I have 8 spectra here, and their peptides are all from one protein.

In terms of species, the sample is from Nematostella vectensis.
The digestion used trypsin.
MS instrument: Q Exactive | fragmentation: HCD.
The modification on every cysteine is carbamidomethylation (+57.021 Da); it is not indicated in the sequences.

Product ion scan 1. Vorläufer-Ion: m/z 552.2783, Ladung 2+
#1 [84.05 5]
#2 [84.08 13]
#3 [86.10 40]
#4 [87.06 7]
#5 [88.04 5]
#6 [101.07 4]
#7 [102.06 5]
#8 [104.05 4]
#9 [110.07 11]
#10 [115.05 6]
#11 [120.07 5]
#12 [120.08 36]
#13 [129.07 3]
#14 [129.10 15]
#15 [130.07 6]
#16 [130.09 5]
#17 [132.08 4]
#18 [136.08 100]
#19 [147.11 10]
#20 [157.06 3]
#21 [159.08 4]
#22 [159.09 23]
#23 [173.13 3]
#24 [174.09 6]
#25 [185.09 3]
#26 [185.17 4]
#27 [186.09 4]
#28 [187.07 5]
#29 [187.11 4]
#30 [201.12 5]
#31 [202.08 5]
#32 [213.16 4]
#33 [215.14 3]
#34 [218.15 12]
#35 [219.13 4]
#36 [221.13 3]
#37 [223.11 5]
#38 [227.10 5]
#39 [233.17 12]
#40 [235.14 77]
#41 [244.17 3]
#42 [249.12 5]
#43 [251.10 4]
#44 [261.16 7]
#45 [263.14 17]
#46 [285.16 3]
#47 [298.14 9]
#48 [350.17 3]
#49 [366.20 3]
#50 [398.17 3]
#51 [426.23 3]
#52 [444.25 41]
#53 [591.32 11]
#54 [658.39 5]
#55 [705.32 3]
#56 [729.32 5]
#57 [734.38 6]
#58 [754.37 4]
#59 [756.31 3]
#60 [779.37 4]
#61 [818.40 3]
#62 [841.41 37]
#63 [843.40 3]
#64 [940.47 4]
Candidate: YVSYFPEAK
Conf.: secure, 99%
Fragment assignments:
136.08	imm Y
235.14	a(2)
444.25	y(4)
841.41	y(7)
120.08	imm F
263.14	b(2)
129.10	y(1)-H2O
84.08	imm K-NH3
218.15	y(2)
591.32	y(5)
147.11	y(1)
298.14	internal-PEA
84.05	imm E-H2O
227.10	internal-PE
102.06	imm E
223.11	internal-SY-CO
130.09	y(1)-NH3
201.12	y(2)-NH3
251.10	internal-SY
754.37	y(6)
187.11	internal-VS
398.17	internal-SYF
350.17	b(3)
426.23	y(4)-H2O

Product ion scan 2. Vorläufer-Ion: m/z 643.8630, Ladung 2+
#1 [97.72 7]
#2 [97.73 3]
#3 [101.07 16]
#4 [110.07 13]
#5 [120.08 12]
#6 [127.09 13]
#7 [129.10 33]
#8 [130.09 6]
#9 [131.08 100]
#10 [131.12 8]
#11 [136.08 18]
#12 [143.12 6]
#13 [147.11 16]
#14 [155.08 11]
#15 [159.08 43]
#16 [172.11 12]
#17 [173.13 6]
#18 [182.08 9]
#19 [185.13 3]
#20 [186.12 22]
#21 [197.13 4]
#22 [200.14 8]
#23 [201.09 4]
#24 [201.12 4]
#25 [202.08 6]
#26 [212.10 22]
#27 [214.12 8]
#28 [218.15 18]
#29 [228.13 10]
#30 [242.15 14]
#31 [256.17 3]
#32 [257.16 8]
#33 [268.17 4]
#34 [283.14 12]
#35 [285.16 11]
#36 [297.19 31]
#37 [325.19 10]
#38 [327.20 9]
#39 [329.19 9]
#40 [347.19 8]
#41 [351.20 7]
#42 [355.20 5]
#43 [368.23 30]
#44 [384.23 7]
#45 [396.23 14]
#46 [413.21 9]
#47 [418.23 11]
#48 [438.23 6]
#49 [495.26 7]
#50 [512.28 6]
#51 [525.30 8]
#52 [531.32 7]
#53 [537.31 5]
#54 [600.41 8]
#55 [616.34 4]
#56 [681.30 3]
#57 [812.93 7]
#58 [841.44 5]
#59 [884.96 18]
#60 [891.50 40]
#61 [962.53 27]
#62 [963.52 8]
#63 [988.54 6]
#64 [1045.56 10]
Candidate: GPGLAPTGVVAGKY
Conf.: secure, 99%
Fragment assignments:
891.50	y(9)
297.19	a(4)
368.23	a(5)
962.53	y(10)
212.10	b(3)
136.08	imm Y
242.15	internal-GLA
396.23	b(5)
127.09	a(2)
155.08	b(2)
228.13	internal-VAG
325.19	b(4)
182.08	y(1)
327.20	internal-GVVA
525.30	internal-PTGVVA
347.19	y(7)++
257.16	internal-AGK
438.23	y(4)
537.31	y(5)
355.20	internal-PTGV
268.17	internal-PGL
256.17	internal-GVV

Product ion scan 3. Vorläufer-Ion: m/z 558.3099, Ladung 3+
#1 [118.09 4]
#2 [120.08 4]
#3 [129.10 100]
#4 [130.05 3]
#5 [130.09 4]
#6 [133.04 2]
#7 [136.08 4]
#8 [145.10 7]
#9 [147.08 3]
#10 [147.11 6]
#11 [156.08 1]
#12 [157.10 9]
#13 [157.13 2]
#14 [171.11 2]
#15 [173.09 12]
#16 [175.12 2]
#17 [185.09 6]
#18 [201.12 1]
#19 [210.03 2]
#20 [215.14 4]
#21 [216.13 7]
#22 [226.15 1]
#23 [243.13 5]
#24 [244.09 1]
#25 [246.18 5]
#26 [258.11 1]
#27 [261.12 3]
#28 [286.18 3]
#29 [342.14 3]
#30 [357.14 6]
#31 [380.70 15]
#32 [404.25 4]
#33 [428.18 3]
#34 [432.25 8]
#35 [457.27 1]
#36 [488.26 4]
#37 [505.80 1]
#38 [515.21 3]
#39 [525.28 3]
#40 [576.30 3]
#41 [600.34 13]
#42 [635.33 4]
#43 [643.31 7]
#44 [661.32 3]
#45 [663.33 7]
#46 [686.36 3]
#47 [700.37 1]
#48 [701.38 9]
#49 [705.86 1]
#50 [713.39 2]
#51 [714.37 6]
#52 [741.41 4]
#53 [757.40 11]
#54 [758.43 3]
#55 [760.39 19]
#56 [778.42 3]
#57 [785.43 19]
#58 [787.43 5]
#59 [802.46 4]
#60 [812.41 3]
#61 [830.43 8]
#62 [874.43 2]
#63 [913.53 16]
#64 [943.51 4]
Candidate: SPFRPTVKPSGDASKV
Conf.: secure, 99%
Fragment assignments:
785.43	b(7)
760.39	y(8)
913.53	b(8)
380.70	y(8)++
157.10	a(2)
663.33	y(7)
185.09	b(2)
357.14	internal-PSGD
714.37	b(14)++
246.18	y(2)
635.33	b(12)++
118.09	y(1)
488.26	b(4)
404.25	y(4)
120.08	imm F
515.21	internal-PSGDAS
686.36	b(6)
778.42	b(15)++
576.30	y(6)
428.18	internal-PSGDA
244.09	internal-GDA
457.27	b(8)++
505.80	b(9)++
705.86	b(14)-NH3++

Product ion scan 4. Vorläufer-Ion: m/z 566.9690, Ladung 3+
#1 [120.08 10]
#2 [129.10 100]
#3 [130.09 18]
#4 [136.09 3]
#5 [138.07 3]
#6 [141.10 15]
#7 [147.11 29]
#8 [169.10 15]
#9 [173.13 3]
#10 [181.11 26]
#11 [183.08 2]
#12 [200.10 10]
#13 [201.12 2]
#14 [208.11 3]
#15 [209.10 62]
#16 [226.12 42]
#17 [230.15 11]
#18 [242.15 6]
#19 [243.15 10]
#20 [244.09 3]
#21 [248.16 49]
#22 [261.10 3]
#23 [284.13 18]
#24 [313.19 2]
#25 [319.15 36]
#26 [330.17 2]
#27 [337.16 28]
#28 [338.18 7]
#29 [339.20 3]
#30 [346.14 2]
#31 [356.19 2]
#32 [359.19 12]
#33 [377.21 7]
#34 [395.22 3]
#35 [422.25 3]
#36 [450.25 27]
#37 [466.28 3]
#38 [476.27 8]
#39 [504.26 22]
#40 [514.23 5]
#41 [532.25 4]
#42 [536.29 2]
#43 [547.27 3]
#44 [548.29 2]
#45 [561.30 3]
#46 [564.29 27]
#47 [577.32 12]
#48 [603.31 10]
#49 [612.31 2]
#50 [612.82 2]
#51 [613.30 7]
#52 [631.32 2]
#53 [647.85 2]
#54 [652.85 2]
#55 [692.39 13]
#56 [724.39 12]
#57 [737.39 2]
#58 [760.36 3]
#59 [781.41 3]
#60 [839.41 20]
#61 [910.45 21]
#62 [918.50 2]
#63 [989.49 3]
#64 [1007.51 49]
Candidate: HAQLNKPADFTVETK
Conf.: secure, 99%
Fragment assignments:
129.10	y(1)-H2O
209.10	b(2)
1007.51	y(9)
248.16	y(2)
319.15	b(3)-H2O
147.11	y(1)
337.16	b(3)
450.25	b(4)
564.29	b(5)
181.11	a(2)
504.26	y(9)++
910.45	y(8)
839.41	y(7)
130.09	y(1)-NH3
284.13	internal-PAD
141.10	internal-PA-CO
169.10	internal-PA
692.39	b(6)
724.39	y(6)
359.19	y(3)-H2O
577.32	y(5)
230.15	y(2)-H2O
120.08	imm F
200.10	internal-AQ
243.15	internal-NK
603.31	b(11)-H2O++
476.27	y(4)
377.21	y(3)
338.18	b(6)-NH3++
242.15	internal-QL
532.25	internal-PADFT
422.25	a(4)
989.49	y(9)-H2O
547.27	b(5)-NH3
395.22	b(7)++
173.13	internal-TV-CO
561.30	parent-NH3+++
781.41	y(14)++
536.29	a(5)
612.82	b(11)++ isotope
652.85	b(12)-H2O++
356.19	internal-QLN
313.19	internal-AQL
737.39	y(13)-NH3++
612.31	b(11)++
201.12	internal-TV

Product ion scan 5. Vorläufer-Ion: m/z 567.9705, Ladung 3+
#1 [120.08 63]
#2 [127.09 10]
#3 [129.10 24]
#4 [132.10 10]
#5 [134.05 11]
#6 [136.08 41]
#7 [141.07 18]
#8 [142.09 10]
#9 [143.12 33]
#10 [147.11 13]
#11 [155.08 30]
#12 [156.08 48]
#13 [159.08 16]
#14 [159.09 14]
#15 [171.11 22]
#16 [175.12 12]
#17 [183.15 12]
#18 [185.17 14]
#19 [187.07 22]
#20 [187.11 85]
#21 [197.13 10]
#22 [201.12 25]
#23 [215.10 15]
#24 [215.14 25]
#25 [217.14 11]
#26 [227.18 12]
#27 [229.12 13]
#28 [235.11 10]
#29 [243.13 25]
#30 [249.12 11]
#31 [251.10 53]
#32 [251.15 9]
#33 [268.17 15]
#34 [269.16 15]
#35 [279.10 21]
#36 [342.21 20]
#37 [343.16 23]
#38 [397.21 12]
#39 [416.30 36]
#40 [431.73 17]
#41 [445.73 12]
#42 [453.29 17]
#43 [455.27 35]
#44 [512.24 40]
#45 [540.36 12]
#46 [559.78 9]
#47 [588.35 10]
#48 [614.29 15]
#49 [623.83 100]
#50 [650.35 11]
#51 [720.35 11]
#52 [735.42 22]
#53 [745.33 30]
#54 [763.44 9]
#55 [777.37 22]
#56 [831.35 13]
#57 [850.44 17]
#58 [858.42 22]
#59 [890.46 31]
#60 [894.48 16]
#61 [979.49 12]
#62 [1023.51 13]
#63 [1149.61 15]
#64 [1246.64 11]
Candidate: ADVGIPGLEDFGDLRK
Conf.: secure, 99%
Fragment assignments:
623.83	y(11)++
120.08	imm F
416.30	y(3)
129.10	y(1)-H2O
343.16	b(4)
187.07	b(2)
735.42	y(6)
850.44	y(7)
159.08	a(2)
1149.61	y(10)
268.17	internal-GIP
147.11	y(1)
397.21	internal-PGLE
979.49	y(8)
1246.64	y(11)
588.35	y(5)

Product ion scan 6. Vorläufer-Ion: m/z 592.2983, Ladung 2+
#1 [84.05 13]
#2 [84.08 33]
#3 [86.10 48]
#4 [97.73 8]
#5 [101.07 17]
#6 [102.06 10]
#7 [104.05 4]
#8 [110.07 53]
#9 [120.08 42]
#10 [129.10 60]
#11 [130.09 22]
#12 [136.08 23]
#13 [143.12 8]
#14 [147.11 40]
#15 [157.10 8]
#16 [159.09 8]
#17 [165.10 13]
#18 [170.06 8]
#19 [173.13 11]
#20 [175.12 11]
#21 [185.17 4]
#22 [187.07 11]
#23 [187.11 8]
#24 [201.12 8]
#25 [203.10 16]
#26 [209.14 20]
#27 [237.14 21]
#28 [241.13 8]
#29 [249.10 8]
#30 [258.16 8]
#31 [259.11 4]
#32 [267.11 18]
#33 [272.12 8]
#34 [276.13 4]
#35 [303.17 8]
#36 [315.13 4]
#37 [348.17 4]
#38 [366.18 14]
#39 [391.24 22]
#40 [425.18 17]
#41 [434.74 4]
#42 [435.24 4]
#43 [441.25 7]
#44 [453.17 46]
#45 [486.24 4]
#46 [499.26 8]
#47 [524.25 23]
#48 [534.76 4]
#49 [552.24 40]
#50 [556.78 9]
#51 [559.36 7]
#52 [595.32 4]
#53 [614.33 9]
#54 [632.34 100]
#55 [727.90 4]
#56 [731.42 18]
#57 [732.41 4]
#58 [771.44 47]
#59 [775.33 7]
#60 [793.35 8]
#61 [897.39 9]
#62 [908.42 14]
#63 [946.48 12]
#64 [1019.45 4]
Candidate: ADEHVPGSPFK
Conf.: secure, 99%
Fragment assignments:
632.34	y(6)
129.10	y(1)-H2O
110.07	imm H
453.17	b(4)
120.08	imm F
552.24	b(5)
147.11	y(1)
84.08	imm K-NH3
524.25	a(5)
130.09	y(1)-NH3
391.24	y(3)
237.14	internal-HV
209.14	internal-HV-CO
267.11	internal-EH
731.42	y(7)
425.18	a(4)
366.18	internal-EHV
84.05	imm E-H2O
187.07	b(2)
102.06	imm E
614.33	y(6)-H2O
556.78	y(10)++
793.35	b(8)
499.26	y(9)++
249.10	internal-EH-H2O
775.33	b(8)-H2O
486.24	internal-PGSPF
348.17	internal-EHV-H2O
435.24	y(8)++ isotope
434.74	y(8)++

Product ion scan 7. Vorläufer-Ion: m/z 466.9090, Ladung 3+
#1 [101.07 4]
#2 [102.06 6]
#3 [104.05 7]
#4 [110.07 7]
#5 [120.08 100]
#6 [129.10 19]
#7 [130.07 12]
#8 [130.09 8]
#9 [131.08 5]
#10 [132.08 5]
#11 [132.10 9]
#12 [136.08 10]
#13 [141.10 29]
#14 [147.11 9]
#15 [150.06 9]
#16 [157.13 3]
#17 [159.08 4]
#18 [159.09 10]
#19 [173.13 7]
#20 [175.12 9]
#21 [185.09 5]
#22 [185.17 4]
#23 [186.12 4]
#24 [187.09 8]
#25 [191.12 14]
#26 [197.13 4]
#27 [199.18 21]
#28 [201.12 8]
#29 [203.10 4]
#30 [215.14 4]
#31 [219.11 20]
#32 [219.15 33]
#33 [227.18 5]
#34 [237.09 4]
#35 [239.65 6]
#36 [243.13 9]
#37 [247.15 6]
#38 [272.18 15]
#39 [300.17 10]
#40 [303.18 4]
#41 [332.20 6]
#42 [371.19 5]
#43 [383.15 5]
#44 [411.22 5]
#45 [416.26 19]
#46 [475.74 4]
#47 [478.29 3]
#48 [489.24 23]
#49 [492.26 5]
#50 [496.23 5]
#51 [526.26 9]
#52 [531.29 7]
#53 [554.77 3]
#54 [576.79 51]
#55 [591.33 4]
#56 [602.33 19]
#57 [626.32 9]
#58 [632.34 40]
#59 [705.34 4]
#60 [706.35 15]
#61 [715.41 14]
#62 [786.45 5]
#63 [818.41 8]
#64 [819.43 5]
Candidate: FVTTEVEDRFR
Conf.: secure, 99%
Fragment assignments:
120.08	imm F
576.79	y(9)++
219.15	a(2)
175.12	y(1)
626.32	y(10)++
526.26	y(8)++
239.65	y(3)++
102.06	imm E
247.15	b(2)
411.22	y(6)++
705.34	y(5)-NH3
475.74	y(7)++
478.29	y(3)

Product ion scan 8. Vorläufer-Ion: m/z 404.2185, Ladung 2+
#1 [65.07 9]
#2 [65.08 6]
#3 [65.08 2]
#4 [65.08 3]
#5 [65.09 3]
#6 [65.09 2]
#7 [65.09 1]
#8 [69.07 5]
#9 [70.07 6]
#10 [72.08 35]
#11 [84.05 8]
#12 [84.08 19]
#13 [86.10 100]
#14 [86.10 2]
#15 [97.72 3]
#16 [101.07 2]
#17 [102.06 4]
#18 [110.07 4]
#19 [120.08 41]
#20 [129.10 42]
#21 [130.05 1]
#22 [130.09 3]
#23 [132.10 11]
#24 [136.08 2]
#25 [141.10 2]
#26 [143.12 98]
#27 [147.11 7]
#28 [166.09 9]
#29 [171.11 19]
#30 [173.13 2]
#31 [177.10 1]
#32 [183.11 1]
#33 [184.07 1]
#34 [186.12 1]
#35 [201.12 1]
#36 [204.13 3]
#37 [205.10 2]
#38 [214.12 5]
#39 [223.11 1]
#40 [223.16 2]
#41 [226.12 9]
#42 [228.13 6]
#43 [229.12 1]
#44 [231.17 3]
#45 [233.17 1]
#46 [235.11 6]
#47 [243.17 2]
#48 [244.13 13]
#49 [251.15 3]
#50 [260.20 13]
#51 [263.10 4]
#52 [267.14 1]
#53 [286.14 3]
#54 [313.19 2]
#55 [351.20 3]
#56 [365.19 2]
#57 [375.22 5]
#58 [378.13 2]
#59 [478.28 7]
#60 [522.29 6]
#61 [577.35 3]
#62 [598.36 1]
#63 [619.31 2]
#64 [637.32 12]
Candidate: GLDFDKI
Conf.: probable, 95%
Fragment assignments:
86.10	imm L/I
143.12	a(2)
120.08	imm F
84.08	imm K-NH3
171.11	b(2)
244.13	internal-DK
260.20	y(2)
637.32	y(5)
132.10	y(1)
522.29	y(4)
235.11	internal-DF-CO
375.22	y(3)
263.10	internal-DF
286.14	b(3)
378.13	internal-DFD
243.17	y(2)-NH3
619.31	y(5)-H2O
201.12	internal-LD-CO
229.12	internal-LD

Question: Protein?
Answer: Calponin-homology (CH) domain-containing protein (NEMVEDRAFT_v1g239614, A7RNL3).